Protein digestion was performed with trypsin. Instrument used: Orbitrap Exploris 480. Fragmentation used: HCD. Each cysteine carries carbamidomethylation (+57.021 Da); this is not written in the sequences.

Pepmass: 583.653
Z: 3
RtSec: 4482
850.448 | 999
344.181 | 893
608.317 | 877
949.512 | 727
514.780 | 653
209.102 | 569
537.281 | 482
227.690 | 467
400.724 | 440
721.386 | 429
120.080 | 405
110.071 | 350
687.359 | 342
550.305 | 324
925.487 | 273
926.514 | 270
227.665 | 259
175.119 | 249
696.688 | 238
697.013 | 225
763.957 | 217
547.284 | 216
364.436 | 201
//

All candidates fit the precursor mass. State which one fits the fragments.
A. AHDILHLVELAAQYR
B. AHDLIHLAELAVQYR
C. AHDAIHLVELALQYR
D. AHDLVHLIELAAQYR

Answer A: AHDILHLVELAAQYR. Count the b and y ions that match: 12 for A, 7 for B, 3 for C and 7 for D.

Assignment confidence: 99%
Matched peaks: 110.071 (imm H) | 175.119 (y1) | 209.102 (b2) | 344.181 (b6++) | 400.724 (b7++) | 514.780 (b9++) | 537.281 (y4) | 550.305 (b5) | 608.317 (y5) | 687.359 (b6) | 721.386 (y6) | 850.448 (y7) | 949.512 (y8)